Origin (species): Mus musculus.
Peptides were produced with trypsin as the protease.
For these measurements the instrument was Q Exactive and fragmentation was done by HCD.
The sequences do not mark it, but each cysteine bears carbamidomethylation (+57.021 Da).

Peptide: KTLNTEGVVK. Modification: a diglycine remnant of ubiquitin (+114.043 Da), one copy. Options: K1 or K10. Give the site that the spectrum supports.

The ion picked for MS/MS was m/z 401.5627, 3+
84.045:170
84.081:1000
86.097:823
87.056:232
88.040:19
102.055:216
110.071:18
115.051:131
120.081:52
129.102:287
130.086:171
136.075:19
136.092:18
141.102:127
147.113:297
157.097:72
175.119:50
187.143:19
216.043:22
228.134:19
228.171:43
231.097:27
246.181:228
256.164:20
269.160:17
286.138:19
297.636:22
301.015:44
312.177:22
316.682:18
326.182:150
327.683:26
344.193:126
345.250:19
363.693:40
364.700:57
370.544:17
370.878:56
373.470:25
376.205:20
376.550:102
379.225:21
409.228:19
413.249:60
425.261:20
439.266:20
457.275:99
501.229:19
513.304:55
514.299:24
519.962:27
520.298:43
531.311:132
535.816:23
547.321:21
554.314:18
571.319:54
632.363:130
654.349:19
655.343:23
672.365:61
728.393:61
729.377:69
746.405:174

y1 at 147.113, y2 at 246.181 and y5 at 531.311 can be matched with the modification on K1, but not with it on K10. K(+114.04)TLNTEGVVK, modified at K1.

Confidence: high
Fragment matches:
| m/z | ion |
|---|---|
| 84.08 | imm(K-NH3) |
| 86.10 | imm(L/I) |
| 147.11 | y1 |
| 129.10 | y1-H2O |
| 87.06 | imm(N) |
| 246.18 | y2 |
| 102.06 | imm(E) |
| 746.41 | y7 |
| 130.09 | y1-NH3 |
| 84.05 | imm(E-H2O) |
| 326.18 | b2-H2O |
| 531.31 | y5 |
| 632.36 | y6 |
| 344.19 | b2 |
| 457.28 | b3 |
| 157.10 | internal-GV |
| 729.38 | y7-NH3 |
| 672.37 | b5 |
| 728.39 | y7-H2O |
| 364.70 | y7-H2O 2+ |
| 513.30 | y5-H2O |
| 571.32 | b4 |
| 228.17 | y2-H2O |
| 231.10 | internal-TE |
| 327.68 | b5-H2O 2+ |
| 655.34 | b5-NH3 |
| 256.16 | internal-GVV |
| 439.27 | b3-H2O |
| 654.35 | b5-H2O |
| 286.14 | internal-EGV |
| 228.13 | internal-LN |
| 345.25 | y3 |
| 316.68 | y6 2+ |